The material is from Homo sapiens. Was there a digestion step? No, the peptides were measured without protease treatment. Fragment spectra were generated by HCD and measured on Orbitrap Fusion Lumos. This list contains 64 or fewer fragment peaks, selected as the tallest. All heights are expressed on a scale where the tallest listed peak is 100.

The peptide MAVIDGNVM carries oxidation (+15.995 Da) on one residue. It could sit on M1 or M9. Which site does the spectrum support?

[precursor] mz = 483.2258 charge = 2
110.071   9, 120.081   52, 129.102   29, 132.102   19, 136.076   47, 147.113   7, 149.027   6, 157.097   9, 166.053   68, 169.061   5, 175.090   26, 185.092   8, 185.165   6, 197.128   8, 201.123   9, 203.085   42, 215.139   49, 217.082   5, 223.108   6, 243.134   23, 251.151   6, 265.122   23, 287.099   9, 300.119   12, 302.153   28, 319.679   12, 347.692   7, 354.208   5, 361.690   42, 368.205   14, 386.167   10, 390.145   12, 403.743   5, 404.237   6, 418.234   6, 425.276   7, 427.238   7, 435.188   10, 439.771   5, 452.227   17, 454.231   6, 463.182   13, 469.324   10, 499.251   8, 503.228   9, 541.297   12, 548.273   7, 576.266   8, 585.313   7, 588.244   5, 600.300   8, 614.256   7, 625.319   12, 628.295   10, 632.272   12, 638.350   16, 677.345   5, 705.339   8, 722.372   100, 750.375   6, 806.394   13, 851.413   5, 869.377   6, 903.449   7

With the modification at M9, the peptide reads MAVIDGNVM[+15.9949]. It is M9, and not M1, that fits y1 at 166.053, b2 at 203.085 and b3 at 302.153.

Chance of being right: 99%
Assigned peaks: 166.053 -> y1, 175.090 -> a2, 201.123 -> y2-CH4SO, 203.085 -> b2, 265.122 -> y2, 302.153 -> b3, 600.300 -> y6-CH4SO